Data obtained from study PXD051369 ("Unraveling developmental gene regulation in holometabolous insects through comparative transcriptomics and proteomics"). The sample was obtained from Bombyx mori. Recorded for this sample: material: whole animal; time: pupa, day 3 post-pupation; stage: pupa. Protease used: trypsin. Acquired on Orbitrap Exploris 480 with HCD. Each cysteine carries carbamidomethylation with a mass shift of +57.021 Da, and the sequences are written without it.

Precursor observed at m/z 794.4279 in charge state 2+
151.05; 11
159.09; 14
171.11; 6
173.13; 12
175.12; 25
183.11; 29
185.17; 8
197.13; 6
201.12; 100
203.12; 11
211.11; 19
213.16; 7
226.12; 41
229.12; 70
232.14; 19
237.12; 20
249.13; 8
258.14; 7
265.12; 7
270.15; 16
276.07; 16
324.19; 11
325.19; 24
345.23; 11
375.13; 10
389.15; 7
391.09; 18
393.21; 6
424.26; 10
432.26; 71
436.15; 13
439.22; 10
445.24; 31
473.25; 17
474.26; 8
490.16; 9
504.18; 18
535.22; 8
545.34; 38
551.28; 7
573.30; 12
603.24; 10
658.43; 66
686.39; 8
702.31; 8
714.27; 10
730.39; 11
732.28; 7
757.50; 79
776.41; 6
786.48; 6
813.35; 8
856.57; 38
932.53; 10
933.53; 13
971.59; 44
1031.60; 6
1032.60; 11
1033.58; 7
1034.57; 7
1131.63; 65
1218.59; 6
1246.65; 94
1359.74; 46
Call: EVLDCDVVLISIGR
Certainty: 0.99
Next best: none
Chemical formula: C68H118N18O23S
Precursor error: +4.7 ppm
Matched intensity: 68%
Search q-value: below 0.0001
Measured neutral mass: 1586.841 Da
What each peak is:
171.11  int. IG
175.12  y1
185.17  int. VL-CO
201.12  a2
211.11  b2-H2O
213.16  int. VL
229.12  b2
232.14  y2
258.14  int. SIG
276.07  int. DC
324.19  b3-H2O
345.23  y3
375.13  int. CDV
391.09  int. DCD
432.26  y4
439.22  b4-H2O
490.16  int. DCDV
504.18  int. LDCD
545.34  y5
658.43  y6
714.27  b6-H2O
757.50  y7
813.35  b7-H2O
856.57  y8
971.59  y9
1131.63  y10
1246.65  y11
1359.74  y12